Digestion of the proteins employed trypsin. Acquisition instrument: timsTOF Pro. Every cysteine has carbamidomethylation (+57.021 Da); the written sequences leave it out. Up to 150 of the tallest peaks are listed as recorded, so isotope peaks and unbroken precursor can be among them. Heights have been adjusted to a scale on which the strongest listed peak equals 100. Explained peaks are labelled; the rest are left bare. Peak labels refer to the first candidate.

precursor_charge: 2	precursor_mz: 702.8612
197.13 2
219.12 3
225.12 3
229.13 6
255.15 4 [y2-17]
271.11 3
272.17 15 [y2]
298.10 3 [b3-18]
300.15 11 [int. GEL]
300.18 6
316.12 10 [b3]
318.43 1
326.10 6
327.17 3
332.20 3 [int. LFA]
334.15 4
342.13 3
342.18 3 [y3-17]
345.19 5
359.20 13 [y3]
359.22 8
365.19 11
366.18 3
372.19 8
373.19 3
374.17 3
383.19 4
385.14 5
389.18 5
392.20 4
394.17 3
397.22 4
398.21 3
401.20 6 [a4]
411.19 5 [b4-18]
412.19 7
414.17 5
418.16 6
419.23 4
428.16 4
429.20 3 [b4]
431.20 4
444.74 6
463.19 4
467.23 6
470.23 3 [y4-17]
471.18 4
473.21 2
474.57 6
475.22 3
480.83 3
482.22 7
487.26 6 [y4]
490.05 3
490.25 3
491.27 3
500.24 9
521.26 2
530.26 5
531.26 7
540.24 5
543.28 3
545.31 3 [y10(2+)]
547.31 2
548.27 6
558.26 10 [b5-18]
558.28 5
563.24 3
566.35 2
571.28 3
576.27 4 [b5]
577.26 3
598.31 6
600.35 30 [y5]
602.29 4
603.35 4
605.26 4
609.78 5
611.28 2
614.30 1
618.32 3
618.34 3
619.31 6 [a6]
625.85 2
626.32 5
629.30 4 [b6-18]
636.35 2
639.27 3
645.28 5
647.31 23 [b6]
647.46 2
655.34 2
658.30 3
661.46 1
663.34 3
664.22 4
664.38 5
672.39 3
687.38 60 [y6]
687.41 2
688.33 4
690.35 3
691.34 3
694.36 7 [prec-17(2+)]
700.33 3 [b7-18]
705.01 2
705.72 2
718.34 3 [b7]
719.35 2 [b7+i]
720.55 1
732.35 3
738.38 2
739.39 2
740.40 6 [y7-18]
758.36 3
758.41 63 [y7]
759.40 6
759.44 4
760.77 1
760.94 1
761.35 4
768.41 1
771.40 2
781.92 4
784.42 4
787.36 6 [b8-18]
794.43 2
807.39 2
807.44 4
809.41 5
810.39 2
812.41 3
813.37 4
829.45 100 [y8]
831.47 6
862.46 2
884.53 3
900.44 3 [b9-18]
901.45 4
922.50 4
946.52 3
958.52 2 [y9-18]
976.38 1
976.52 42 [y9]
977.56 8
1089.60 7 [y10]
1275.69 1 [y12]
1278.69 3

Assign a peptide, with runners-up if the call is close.
EGELFAASLQSPR (99%)